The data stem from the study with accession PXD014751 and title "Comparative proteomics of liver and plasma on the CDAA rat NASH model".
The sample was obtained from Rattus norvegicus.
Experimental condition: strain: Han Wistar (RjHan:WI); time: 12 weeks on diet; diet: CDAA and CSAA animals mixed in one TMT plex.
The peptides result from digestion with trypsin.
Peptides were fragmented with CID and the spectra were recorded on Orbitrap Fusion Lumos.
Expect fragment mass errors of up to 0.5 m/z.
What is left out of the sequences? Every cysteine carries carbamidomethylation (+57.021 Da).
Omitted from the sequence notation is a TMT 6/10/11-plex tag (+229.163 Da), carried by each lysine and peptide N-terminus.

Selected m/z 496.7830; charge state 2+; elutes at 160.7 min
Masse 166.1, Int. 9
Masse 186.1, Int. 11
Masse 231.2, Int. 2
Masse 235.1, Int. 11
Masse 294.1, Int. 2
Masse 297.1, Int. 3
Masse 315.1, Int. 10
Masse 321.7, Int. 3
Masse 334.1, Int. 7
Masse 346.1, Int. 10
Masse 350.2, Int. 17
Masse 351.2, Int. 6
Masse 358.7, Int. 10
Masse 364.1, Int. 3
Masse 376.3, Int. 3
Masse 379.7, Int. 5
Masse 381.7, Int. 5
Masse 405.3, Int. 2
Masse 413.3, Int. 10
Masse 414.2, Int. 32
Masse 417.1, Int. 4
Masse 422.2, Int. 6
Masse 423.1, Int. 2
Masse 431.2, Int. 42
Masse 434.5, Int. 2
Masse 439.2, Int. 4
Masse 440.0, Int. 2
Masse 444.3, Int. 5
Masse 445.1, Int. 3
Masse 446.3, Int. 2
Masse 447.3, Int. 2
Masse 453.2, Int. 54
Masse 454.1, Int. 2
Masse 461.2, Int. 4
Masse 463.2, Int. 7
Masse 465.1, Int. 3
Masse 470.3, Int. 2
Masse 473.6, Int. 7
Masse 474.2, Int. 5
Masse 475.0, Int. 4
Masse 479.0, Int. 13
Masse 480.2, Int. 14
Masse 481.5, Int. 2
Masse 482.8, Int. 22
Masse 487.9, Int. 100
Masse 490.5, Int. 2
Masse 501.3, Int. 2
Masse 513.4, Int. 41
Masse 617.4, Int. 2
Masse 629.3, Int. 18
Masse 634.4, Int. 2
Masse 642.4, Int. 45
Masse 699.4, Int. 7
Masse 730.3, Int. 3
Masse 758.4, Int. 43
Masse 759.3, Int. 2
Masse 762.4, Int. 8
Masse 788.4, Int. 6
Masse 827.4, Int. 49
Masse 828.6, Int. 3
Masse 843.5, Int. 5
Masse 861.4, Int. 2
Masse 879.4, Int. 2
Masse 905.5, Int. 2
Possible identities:
1) ALVEGQF - 0.95
PTMs: only the fixed ones
Monoisotopic mass: 991.5541 Da
Precursor mass error: -2.7 ppm
Share of listed intensity explained: 45%
Bonds covered: 5 of 6
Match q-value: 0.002
From protein: Xylulose kinase (Xylb, Q3MIF4)
Position in protein: 410-416
Order taken from the database: A1-L2
Matched peaks: 487.9 [parent-H2O++]; 827.4 [b6]; 642.4 [b4]; 513.4 [b3]; 414.2 [b2]; 480.2 [y4]; 166.1 [y1]; 334.1 [y3-NH3]; 699.4 [b5]; 463.2 [y4-NH3]; 351.2 [y3]; 828.6 [b6 M+1]; 294.1 [y2]